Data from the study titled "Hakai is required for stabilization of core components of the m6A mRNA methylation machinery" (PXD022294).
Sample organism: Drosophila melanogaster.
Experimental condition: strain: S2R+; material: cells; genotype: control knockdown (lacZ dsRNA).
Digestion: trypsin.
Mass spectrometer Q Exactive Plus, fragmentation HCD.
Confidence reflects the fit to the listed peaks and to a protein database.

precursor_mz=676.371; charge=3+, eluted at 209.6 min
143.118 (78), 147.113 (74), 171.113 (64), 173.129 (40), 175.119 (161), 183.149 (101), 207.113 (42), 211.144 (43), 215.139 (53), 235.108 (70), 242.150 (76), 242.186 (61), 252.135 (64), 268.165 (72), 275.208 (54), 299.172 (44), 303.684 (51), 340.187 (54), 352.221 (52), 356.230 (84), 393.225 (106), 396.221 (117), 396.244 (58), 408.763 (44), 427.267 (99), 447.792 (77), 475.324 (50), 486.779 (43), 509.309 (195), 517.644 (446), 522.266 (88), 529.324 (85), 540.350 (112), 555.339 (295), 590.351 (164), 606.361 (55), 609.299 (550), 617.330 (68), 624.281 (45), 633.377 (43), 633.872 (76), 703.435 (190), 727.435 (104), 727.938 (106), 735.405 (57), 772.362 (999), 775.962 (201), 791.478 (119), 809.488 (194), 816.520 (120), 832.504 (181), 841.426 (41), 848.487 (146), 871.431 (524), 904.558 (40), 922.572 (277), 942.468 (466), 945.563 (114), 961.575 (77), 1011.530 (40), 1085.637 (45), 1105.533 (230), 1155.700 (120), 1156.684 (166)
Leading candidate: IKVGAAPATLYAVYSEFAR (confidence 99%)
Mods: none; Elemental formula: C95H147N23O26; Calculated mass: 2026.0888 Da; Intensity explained: 52%; Bonds covered: 11 of 18; From protein: Not1, isoform H (Not1, A0A0B4LEZ3); Taxon: Drosophila melanogaster; Neutral mass: 2026.091 Da; Stretches of unproven order: I1-K2, V3-A6, P7-T9, F17-A18
Annotation: 772.36 (y(6)) | 609.30 (y(5)) | 871.43 (y(7)) | 942.47 (y(8)) | 922.57 (b(10)) | 1105.53 (y(9)) | 809.49 (b(9)) | 175.12 (y(1)) | 791.48 (b(9)-H2O) | 540.35 (b(6)) | 393.23 (y(3)) | 522.27 (y(4)) | 356.23 (KVGA internal) | 143.12 (AV-CO internal) | 235.11 (YA internal) | 617.33 (PATLYA internal) | 171.11 (AV internal) | 242.19 (b(2)) | 396.24 (b(9)-H2O²⁺) | 215.14 (TL internal) | 1085.64 (b(11)) | 299.17 (VGAA internal) | 207.11 (YA-CO internal) | 904.56 (b(10)-H2O)